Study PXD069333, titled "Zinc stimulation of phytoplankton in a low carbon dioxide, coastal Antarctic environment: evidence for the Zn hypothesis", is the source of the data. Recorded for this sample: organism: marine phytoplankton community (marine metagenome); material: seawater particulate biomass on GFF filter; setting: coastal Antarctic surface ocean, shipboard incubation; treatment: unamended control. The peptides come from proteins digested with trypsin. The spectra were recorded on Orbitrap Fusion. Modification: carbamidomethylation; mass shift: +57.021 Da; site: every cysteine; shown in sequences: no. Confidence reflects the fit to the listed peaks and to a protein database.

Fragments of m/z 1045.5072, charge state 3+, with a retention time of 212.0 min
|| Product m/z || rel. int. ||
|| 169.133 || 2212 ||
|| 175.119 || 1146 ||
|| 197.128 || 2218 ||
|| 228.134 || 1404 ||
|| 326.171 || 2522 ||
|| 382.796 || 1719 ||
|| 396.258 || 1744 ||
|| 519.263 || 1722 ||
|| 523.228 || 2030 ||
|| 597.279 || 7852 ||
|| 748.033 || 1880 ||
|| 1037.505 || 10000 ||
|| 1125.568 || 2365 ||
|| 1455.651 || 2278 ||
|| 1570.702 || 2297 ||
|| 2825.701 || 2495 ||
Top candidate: LNPVVGFWDPLDIVNDDTSPETIGW[Dioxidation]FR [0.40]
Neutral mass: 3133.500 Da
Matched peaks: [(1037.51, "y8"), (597.28, "y4"), (326.17, "internal DPL"), (1125.57, "b10"), (1455.65, "y12"), (197.13, "internal PV"), (169.13, "internal PV-CO"), (523.23, "y3-NH3"), (228.13, "b2"), (175.12, "y1")]